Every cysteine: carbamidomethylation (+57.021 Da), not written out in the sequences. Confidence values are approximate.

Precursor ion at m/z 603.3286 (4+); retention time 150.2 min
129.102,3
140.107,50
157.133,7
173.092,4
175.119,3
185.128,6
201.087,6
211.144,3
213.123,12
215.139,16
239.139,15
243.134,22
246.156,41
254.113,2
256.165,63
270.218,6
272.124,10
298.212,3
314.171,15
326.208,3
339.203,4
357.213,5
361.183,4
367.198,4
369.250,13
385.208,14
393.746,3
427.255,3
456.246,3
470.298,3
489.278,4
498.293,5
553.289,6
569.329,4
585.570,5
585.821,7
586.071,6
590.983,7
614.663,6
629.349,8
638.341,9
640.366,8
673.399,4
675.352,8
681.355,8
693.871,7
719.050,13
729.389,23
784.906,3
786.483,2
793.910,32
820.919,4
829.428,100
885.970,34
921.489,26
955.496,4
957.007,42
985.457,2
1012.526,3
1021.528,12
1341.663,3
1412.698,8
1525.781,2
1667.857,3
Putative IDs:
* ALK(+56.03)EANGYVLFGKPM(+15.99)VVQFAR [tentative, 40%]
Fragment matches:
* 175.119 = y1
* 246.156 = y2
* 921.489 = y16(2+)
* 614.663 = y16(3+)
* 957.007 = y17(2+)
* 638.341 = y17(3+)
* 1021.528 = y18(2+)
* 681.355 = y18(3+)
* 585.570 = y20(4+)
* 185.128 = b2
* 369.250 = b3
* 498.293 = b4
* 569.329 = b5
* 1012.526 = y18-H2O(2+)
* 157.133 = a2
* 470.298 = a4
* 367.198 = internal K(+56.03)EA-H2O
* 385.208 = internal K(+56.03)EA
* 427.255 = internal LK(+56.03)E
* 585.821 = y20(4+) 13C
* 586.071 = y20(4+) 13C2

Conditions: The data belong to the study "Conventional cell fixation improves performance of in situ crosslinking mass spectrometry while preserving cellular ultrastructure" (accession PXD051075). Species listed for the study: Escherichia coli and Homo sapiens. Sample details: strain: A549; material: cells; treatment: 4% formaldehyde fixation; dose: 1 mM labeling reagent; time: 30 min labeling; medium: Ham's F-12K with 10% FBS. Digest: trypsin. Run on Orbitrap Eclipse, fragmented with HCD.